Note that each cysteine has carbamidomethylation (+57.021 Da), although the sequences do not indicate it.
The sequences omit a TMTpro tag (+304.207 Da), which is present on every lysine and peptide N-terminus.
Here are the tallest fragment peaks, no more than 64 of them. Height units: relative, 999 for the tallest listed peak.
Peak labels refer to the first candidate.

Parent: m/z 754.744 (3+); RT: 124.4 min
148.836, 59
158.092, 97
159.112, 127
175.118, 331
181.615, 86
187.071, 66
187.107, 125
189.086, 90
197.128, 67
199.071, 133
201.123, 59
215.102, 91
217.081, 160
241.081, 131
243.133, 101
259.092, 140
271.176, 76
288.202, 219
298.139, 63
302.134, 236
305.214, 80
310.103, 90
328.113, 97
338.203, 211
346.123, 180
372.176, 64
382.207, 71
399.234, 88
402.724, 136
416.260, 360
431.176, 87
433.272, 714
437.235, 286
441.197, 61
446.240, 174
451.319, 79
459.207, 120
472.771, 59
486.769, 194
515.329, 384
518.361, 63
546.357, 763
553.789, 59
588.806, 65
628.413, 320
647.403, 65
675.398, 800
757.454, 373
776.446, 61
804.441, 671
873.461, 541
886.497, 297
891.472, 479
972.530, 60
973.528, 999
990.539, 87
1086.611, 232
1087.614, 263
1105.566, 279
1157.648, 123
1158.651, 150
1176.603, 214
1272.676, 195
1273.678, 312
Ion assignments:
y1: 175.118
y2: 288.202
y3: 416.260
y4: 515.329
y5: 628.413
y6: 757.454
y7: 886.497
y8: 973.528
y9: 1086.611
y10: 1157.648
y11: 1272.676
b1: 433.272
b2: 546.357
b3: 675.398
b4: 804.441
b5: 891.472
b6: 990.539
b7: 1105.566
b8: 1176.603
y1-NH3: 158.092
y2-NH3: 271.176
y3-NH3: 399.234
b5-H2O: 873.461
b6-H2O: 972.530
a2: 518.361
a3: 647.403
a4: 776.446
int(SV-CO): 159.112
int(DA): 187.071
int(SV): 187.107
int(ES-CO): 189.086
int(ES-H2O): 199.071
int(LS): 201.123
int(VD): 215.102
int(ES): 217.081
int(EE-H2O): 241.081
int(LE): 243.133
int(EE): 259.092
int(SVD): 302.134
int(EES-H2O): 328.113
int(EES): 346.123
int(LEE): 372.176
int(ESVD): 431.176
int(LEES): 459.207
tag ion: 305.214
y9 isotope: 1087.614
y10 isotope: 1158.651
First choice: QLEESVDALSEELVQLR
Confidence in the match: firm
Lower-ranked matches: n/a
Molecular formula: C91[13C]7H165N23[15N]2O35
Calculated mass: 2261.2075 Da
Explained intensity: 85%
Source protein: Kinesin-1 heavy chain (KIF5B, P33176)
Position in protein: 659-675
Neutral mass: 2261.210 Da
Order taken from the database: none

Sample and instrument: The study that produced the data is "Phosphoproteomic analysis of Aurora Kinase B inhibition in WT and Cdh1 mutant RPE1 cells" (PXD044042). The biological material was derived from Homo sapiens. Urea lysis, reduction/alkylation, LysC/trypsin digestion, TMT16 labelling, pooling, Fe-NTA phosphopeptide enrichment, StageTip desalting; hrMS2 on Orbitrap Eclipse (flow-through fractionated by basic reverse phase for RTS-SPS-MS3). The peptides result from digestion with trypsin. Mass spectrometer Orbitrap Eclipse, fragmentation HCD.